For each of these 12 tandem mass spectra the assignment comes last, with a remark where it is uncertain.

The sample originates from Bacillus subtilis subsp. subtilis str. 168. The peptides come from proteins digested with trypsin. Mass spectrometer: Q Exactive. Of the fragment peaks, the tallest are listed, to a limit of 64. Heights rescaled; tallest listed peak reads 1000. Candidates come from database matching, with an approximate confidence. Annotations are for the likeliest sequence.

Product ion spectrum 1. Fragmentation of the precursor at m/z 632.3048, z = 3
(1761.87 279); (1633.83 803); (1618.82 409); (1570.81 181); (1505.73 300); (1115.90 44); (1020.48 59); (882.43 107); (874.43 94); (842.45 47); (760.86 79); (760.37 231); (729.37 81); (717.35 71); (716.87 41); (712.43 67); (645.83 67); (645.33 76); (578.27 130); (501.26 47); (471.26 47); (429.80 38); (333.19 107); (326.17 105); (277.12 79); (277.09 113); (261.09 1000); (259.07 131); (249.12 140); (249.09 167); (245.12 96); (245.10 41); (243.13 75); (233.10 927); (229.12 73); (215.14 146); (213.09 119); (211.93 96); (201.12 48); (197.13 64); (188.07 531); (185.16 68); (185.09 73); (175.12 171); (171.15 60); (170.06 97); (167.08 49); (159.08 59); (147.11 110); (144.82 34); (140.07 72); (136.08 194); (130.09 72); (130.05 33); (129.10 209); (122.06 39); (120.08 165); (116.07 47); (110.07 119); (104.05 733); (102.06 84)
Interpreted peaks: 175.12: y(1) | 333.19: y(3) | 578.27: y(5) | 1020.48: y(9) | 645.33: y(11)++ | 1505.73: y(13) | 1618.82: y(14) | 874.43: y(15)++ | 277.09: b(2) | 245.12: y(2)-NH3 | 213.09: b(2)-CH4SO | 259.07: b(2)-H2O | 326.17: b(3)-CH4SO | 249.09: a(2) | 102.06: imm(E) | 104.05: imm(M)
Rank 1: M(+15.99)ELSEIRAELENMASR [almost certain]

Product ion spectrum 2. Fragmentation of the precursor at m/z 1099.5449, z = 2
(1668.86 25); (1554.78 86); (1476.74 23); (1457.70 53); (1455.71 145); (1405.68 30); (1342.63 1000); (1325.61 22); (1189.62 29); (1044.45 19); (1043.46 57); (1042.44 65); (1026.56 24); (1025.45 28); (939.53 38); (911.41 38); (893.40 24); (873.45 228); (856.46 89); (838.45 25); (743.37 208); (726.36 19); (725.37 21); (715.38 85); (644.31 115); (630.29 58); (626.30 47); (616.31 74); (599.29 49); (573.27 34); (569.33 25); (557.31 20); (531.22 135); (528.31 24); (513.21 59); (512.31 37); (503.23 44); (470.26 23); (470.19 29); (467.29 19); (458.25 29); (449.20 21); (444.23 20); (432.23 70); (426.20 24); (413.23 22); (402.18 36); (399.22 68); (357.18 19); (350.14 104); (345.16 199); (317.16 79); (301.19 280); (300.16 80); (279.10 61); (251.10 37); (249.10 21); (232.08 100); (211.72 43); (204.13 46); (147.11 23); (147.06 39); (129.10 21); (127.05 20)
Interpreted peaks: 147.11: y(1) | 204.13: y(2) | 301.19: y(3) | 432.23: y(4) | 873.45: y(9) | 1342.63: y(13) | 1455.71: y(14) | 1554.78: y(15) | 232.08: b(2) | 345.16: b(3) | 402.18: b(4) | 531.22: b(5) | 644.31: b(6) | 743.37: b(7) | 856.46: b(8) | 129.10: y(1)-H2O | 1325.61: y(13)-NH3 | 513.21: b(5)-H2O | 626.30: b(6)-H2O | 725.37: b(7)-H2O | 838.45: b(8)-H2O | 1405.68: b(13)-NH3 | 147.06: a(1) | 317.16: a(3) | 503.23: a(5) | 616.31: a(6) | 715.38: a(7) | 300.16: int(IGE) | 357.18: int(GIGE) | 399.22: int(GEIV) | 470.19: int(PENE) | 573.27: int(PGSSIM)
Rank 1: C[+71.0371]GIGEIVIPENEPGSSIMPGK [highly likely]

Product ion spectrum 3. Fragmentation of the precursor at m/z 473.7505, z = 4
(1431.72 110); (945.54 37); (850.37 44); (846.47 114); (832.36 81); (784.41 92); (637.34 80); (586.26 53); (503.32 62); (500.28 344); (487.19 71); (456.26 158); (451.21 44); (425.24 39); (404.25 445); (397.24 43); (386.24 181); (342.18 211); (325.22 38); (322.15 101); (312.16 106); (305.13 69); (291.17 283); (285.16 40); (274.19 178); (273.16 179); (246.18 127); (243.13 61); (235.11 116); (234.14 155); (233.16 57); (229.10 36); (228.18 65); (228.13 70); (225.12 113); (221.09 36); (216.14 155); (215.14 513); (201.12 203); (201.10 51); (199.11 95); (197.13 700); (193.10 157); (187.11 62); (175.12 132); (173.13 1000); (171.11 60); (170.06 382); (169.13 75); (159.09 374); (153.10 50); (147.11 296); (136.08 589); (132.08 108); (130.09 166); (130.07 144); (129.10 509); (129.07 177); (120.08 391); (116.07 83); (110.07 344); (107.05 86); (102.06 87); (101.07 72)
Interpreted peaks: 147.11: y(1) | 234.14: y(2) | 291.17: y(3) | 404.25: y(4) | 503.32: y(5) | 243.13: b(2) | 129.10: y(1)-H2O | 130.09: y(1)-NH3 | 216.14: y(2)-H2O | 273.16: y(3)-H2O | 386.24: y(4)-H2O | 846.47: y(8)-H2O | 945.54: y(9)-H2O | 1431.72: y(13)-H2O | 225.12: b(2)-H2O | 312.16: b(3)-H2O | 425.24: b(4)-H2O | 102.06: a(1) | 215.14: a(2) | 487.19: int(GYEH) | 110.07: imm(H) | 136.08: imm(Y)
Rank 1: EISLGYEHVYTPVLGSK [highly likely]

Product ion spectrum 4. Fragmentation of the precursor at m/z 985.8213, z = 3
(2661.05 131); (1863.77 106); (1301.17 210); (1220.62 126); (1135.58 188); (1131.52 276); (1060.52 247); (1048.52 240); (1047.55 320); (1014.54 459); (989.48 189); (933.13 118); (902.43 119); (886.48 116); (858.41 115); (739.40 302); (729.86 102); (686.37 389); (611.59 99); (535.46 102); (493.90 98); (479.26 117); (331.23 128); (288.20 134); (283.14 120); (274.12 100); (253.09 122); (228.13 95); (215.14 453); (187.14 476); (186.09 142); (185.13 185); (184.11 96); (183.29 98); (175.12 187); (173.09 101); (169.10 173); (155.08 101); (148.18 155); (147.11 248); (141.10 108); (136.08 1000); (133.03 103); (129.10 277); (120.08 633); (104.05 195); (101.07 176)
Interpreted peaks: 147.11: y(1) | 1047.55: y(9) | 729.86: y(14)++ | 253.09: b(2) | 479.26: b(4) | 886.48: b(7) | 1014.54: b(8) | 129.10: y(1)-H2O | 186.09: int(GGA) | 283.14: int(PGGA) | 101.07: imm(Q) | 104.05: imm(M) | 120.08: imm(F)
Rank 1: HDLLFLFQPAEEGPGGAEPM(+15.99)LESDVLK [highly likely]

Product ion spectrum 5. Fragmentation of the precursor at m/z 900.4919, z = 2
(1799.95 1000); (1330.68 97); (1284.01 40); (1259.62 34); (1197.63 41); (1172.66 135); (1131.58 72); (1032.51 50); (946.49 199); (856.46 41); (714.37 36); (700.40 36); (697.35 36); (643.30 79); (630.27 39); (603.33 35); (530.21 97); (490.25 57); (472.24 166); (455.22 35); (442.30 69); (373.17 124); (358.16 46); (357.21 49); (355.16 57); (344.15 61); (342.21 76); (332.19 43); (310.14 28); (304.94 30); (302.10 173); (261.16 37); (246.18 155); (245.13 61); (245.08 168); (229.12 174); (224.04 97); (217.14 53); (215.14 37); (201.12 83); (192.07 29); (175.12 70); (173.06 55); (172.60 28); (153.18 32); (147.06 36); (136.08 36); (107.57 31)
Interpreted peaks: 246.18: y(2) | 490.25: y(4) | 603.33: y(5) | 1032.51: y(9) | 1131.58: y(10) | 1330.68: y(12) | 357.21: b(3) | 1197.63: b(11) | 472.24: y(4)-H2O
Rank 1: KVEIAQVNTVDIEDVK [highly likely]

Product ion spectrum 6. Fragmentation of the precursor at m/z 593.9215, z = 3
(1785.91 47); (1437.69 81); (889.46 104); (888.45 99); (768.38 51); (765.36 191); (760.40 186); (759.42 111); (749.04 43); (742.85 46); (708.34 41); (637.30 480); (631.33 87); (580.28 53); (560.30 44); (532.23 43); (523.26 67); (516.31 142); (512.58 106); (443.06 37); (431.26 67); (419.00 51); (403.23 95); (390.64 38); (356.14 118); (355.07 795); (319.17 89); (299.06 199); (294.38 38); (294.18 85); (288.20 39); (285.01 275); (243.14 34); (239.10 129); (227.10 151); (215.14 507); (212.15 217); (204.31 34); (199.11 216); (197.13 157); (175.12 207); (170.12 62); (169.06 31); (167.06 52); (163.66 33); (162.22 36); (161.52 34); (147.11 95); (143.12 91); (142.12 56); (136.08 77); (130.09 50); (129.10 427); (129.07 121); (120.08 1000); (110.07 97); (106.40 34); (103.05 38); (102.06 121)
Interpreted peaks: 175.12: y(1) | 319.17: y(3) | 523.26: y(5) | 580.28: y(6) | 637.30: y(7) | 708.34: y(8) | 765.36: y(9) | 120.08: imm(F)
Rank 1: FSSC[+71.0371]GGGGGSFGAGGGFGSR [highly likely]

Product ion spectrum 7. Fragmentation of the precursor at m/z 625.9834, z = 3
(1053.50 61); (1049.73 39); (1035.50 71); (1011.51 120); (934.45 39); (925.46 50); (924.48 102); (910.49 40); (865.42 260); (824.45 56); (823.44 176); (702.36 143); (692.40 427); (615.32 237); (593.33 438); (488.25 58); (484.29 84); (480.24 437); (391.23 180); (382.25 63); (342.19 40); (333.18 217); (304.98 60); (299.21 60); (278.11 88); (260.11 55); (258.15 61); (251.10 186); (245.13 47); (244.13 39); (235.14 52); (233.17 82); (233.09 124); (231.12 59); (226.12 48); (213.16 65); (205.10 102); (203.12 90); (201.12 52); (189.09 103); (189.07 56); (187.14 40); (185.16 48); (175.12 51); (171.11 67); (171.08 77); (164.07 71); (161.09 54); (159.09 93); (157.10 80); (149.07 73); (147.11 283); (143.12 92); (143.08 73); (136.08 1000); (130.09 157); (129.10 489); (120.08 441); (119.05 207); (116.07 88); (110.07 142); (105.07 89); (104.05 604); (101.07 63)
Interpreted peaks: 147.11: y(1) | 333.18: y(3) | 480.24: y(4) | 593.33: y(5) | 692.40: y(6) | 823.44: y(7) | 924.48: y(8) | 1011.51: y(9) | 299.21: b(3) | 484.29: b(5) | 865.42: b(8) | 1053.50: b(10) | 129.10: y(1)-H2O | 130.09: y(1)-NH3 | 258.15: y(2)-H2O | 934.45: b(9)-H2O | 1035.50: b(10)-H2O | 143.12: int(GI-CO) | 161.09: int(ST-CO) | 171.08: int(ST-H2O) | 171.11: int(GI) | 185.16: int(VL-CO) | 189.09: int(ST) | 203.12: int(MV-CO) | 205.10: int(TM-CO) | 213.16: int(VL) | 231.12: int(MV) | 233.09: int(TM) | 101.07: imm(Q) | 104.05: imm(M) | 120.08: imm(F)
Rank 1: KGIQGM(+15.99)SFSTMVLFGEK [almost certain]

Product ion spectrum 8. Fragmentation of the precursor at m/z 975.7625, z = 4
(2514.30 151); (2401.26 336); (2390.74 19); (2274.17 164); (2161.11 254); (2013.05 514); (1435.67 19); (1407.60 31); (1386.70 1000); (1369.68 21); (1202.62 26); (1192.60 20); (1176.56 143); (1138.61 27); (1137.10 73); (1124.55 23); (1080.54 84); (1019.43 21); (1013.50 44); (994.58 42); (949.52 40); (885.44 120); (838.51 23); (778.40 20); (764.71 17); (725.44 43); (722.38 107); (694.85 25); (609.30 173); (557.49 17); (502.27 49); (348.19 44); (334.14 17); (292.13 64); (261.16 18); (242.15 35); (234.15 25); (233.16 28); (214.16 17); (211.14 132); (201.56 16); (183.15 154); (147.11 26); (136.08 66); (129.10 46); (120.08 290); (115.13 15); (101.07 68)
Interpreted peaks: 147.11: y(1) | 234.15: y(2) | 348.19: y(3) | 609.30: y(6) | 722.38: y(7) | 885.44: y(8) | 1013.50: y(9) | 1176.56: y(10) | 1386.70: y(12) | 725.44: b(8) | 838.51: b(9) | 949.52: b(20)++ | 2013.05: b(21) | 1080.54: b(22)++ | 1137.10: b(23)++ | 2401.26: b(24) | 2514.30: b(25) | 129.10: y(1)-H2O | 1369.68: y(12)-NH3 | 1192.60: b(24)-NH3++ | 183.15: int(IP-CO) | 211.14: int(IP) | 214.16: int(LQ-CO) | 233.16: int(FL-CO) | 242.15: int(LQ) | 261.16: int(FL) | 292.13: int(YQ) | 334.14: int(ADF) | 502.27: int(PLYQ) | 101.07: imm(Q) | 120.08: imm(F) | 136.08: imm(Y)
Rank 1: GKLGANAILGVSMAC[+71.0371]ARAAADFLQIPLYQYLGGFNSK [highly likely]

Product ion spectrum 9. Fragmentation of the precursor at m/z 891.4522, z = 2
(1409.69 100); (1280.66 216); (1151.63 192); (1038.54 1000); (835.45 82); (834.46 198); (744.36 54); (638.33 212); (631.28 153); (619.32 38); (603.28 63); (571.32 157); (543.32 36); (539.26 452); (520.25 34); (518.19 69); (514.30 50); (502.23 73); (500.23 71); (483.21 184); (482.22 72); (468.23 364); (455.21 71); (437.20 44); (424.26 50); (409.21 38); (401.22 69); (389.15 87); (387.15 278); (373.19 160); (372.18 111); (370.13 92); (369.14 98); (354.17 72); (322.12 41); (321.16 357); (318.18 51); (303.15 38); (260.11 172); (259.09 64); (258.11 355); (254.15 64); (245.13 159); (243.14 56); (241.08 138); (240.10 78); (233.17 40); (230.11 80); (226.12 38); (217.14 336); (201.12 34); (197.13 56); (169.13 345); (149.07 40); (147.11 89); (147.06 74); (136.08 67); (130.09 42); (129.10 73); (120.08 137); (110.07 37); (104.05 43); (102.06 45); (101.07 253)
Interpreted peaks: 147.11: y(1) | 321.16: y(2) | 468.23: y(3) | 539.26: y(4) | 638.33: y(5) | 834.46: y(7) | 1038.54: y(9) | 1151.63: y(10) | 1280.66: y(11) | 245.13: b(2) | 373.19: b(3) | 502.23: b(4) | 631.28: b(5) | 744.36: b(6) | 129.10: y(1)-H2O | 130.09: y(1)-NH3 | 303.15: y(2)-H2O | 217.14: a(2) | 603.28: a(5) | 169.13: int(PV-CO) | 197.13: int(PV) | 230.11: int(QE-CO) | 240.10: int(QE-H2O) | 241.08: int(EE-H2O) | 243.14: int(EI) | 254.15: int(GPV) | 258.11: int(QE) | 259.09: int(EE) | 260.11: int(MQ) | 318.18: int(IFG) | 322.12: int(FC[+71.0371]) | 354.17: int(EEI-H2O) | 369.14: int(QEE-H2O) | 372.18: int(EEI) | 387.15: int(QEE) | 389.15: int(MQE) | 401.22: int(FGPV) | 500.23: int(QEEI) | 514.30: int(PVVAF) | 518.19: int(MQEE) | 101.07: imm(Q) | 102.06: imm(E) | 104.05: imm(M) | 120.08: imm(F)
Rank 1: LMQEEIFGPVVAFC[+71.0371]K [highly likely]

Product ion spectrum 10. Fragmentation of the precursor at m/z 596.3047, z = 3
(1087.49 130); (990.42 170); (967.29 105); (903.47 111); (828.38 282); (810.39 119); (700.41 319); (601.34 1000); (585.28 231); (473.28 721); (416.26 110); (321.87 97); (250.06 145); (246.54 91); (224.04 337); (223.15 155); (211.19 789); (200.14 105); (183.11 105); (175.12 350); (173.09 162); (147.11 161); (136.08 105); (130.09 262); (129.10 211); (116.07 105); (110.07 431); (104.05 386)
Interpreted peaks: 175.12: y(1) | 416.26: y(4) | 473.28: y(5) | 601.34: y(6) | 700.41: y(7) | 585.28: b(5) | 828.38: b(8) | 1087.49: b(10) | 810.39: b(8)-H2O | 104.05: imm(M)
Rank 1: NARQDVGSMQVQGGALR [highly likely]

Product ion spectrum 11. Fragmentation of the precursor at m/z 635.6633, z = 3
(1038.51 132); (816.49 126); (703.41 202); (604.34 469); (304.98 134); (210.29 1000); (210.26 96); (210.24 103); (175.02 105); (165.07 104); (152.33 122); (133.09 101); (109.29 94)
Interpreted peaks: 604.34: y(6) | 703.41: y(7) | 816.49: y(8)
Rank 1: DGPSAGITM(+15.99)ATALVSALTGR [about even]

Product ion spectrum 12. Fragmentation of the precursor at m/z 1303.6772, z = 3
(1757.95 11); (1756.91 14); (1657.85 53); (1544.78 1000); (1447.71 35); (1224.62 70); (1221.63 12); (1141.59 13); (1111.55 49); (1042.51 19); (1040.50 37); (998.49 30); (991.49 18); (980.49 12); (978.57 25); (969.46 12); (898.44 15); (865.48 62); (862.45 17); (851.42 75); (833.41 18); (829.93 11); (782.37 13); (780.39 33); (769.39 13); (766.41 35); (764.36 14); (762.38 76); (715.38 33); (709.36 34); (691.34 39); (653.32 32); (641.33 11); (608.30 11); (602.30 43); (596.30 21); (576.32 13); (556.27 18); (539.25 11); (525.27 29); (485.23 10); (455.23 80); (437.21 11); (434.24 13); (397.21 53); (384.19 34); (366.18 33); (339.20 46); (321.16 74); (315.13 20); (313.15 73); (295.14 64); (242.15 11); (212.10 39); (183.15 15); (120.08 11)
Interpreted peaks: 321.16: y(2) | 434.24: y(3) | 576.32: y(5) | 1221.63: y(11) | 1447.71: y(13) | 1544.78: y(14) | 1657.85: y(15) | 1756.91: y(16) | 397.21: b(4) | 608.30: b(6) | 709.36: b(7) | 780.39: b(8) | 851.42: b(9) | 998.49: b(10) | 691.34: b(7)-H2O | 762.38: b(8)-H2O | 833.41: b(9)-H2O | 980.49: b(10)-H2O | 212.10: int(PN) | 242.15: int(IQ) | 295.14: int(TPN-H2O) | 313.15: int(TPN) | 315.13: int(QGE) | 339.20: int(PIQ) | 384.19: int(PNTA) | 455.23: int(PNTAA) | 525.27: int(PIQGE) | 596.30: int(PIQGEA) | 602.30: int(PNTAAF) | 641.33: int(PPEGFL) | 120.08: imm(F)
Rank 1: [-17.0265]-QAITPNTAAFLFEPIQGEAGIVIPPEGFLQEAAAIC[+71.0371]K [highly likely]